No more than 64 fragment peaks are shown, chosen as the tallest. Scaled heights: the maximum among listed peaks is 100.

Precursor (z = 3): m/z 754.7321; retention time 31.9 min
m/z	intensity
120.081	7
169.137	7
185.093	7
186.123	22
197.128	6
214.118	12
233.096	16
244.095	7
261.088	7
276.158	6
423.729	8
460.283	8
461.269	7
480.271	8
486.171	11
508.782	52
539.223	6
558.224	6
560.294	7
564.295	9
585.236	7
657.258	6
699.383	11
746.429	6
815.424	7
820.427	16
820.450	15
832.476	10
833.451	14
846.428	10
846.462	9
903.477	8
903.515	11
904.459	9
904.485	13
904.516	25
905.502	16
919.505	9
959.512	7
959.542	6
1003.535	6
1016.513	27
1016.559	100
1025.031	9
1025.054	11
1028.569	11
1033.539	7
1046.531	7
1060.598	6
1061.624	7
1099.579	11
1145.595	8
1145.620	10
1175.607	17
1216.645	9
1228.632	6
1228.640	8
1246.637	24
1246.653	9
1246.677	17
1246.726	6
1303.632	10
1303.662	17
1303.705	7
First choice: NVTKQQFLSAEPVFIEHFK
Chance of being right: 99%
Mods: none; Chemical formula: C106H160N26O29; Monoisotopic mass: 2261.1845 Da; Explained intensity: 53%; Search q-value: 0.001; Precursor neutral mass: 2261.174 Da
Ions assigned:
  120.081 immonium F
  186.123 a2
  197.128 PV internal
  214.118 b2
  423.729 b7 2+
  480.271 b8 2+
  508.782 y8 2+
  560.294 y4
  564.295 y9-H2O 2+
  699.383 b6
  820.427 y6
  846.428 y14 2+
  846.462 b7
  919.505 y7
  959.542 b8
  1016.513 y17-NH3 2+
  1016.559 y8
  1025.054 y17 2+
  1028.569 b9-H2O
  1099.579 b10-H2O
  1145.595 y9
  1216.645 y10
  1228.632 b11-H2O
  1246.637 b11
  1303.662 y11

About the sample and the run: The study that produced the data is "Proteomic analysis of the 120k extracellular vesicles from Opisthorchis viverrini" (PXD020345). The sample derives from Opisthorchis viverrini. Vesicles from adult fluke culture medium purified by ultracentrifugation and an iodixanol gradient; trypsin shaving, sonication cargo release, Triton/SDS membrane solubilisation; in-gel digestion (5 slices); Eksigent nanoLC C18, TripleTOF 6600, positive mode, information-dependent acquisition. Digested with trypsin. What were the spectra measured on? TripleTOF 6600.